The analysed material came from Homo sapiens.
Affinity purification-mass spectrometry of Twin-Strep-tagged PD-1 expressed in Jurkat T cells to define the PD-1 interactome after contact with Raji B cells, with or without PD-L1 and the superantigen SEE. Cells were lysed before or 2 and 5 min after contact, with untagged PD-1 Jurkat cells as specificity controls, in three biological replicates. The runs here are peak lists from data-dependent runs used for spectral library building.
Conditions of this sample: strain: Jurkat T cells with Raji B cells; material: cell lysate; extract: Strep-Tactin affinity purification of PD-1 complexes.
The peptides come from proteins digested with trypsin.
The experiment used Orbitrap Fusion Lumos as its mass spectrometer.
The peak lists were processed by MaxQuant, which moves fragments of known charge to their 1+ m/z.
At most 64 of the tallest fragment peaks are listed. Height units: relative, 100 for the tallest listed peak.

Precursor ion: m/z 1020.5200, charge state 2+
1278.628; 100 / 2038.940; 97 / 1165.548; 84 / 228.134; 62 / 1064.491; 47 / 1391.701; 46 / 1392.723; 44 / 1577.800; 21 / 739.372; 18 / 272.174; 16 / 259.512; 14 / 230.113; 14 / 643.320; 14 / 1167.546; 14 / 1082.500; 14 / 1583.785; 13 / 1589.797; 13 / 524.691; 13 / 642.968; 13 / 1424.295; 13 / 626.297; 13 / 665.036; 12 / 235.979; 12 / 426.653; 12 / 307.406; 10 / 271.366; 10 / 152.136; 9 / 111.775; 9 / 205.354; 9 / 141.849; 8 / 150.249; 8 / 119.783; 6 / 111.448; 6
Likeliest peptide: unknown